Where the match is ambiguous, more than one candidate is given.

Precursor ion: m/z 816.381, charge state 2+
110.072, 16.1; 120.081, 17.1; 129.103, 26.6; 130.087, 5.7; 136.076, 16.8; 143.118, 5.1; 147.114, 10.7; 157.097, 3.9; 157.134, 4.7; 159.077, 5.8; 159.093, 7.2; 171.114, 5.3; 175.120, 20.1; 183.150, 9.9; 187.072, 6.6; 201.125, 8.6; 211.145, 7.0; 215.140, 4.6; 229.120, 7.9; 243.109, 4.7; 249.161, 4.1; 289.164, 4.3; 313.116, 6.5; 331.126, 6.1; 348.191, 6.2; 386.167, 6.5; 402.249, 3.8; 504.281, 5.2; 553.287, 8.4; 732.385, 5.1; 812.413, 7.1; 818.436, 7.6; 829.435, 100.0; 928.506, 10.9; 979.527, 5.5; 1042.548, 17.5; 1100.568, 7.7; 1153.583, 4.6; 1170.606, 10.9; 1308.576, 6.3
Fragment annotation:
175.120  y_1
289.164  y_2
402.249  y_3
732.385  y_6
829.435  y_7
928.506  y_8
1042.548  y_9
1170.606  y_10
187.072  b_2
331.126  b_4
812.413  y_7-NH3
1153.583  y_10-NH3
313.116  b_4-H2O
159.077  a_2
243.109  internal-QN
159.093  imm. W
Possible peptides:
1) DASGMQNVPSGWLNR: 99%
Mods: none
Monoisotopic mass: 1630.7522 Da
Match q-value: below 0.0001
Measured neutral mass: 1630.747 Da

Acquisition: Protease used: trypsin. Fragmentation used: HCD.